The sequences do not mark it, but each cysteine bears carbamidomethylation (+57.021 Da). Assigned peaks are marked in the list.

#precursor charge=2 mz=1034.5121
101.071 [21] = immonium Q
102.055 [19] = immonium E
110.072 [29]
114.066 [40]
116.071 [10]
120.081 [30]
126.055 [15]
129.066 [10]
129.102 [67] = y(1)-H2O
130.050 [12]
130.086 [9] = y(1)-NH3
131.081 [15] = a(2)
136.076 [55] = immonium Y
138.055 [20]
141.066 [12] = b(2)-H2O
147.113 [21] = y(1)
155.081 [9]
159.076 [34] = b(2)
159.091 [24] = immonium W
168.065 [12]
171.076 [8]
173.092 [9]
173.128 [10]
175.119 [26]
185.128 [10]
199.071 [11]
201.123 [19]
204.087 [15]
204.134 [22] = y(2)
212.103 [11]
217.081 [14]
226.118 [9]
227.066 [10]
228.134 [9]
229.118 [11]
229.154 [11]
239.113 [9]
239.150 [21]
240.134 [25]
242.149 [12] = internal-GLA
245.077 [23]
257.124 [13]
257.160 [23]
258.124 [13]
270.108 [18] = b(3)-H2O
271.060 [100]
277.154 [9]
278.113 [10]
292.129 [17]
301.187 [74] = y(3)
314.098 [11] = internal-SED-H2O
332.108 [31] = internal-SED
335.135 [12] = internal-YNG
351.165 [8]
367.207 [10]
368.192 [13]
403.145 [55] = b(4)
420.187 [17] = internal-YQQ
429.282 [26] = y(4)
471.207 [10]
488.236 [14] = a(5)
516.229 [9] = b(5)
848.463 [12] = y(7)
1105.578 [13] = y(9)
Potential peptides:
1. ASEDIYNGLAWYQQKPGK (prob. 0.99)
Mods: none | Theoretical neutral mass: 2067.0062 Da | Precursor error: +1.7 ppm | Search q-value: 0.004 | Stretches of unproven order: A1-S2, E3-D4, Y6-L9, A10-W11, Y12-Q14

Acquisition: Species: Rattus norvegicus. Conditions of this sample: method: nanoLC-MS/MS, data-dependent acquisition, label-free. The sample was digested using trypsin.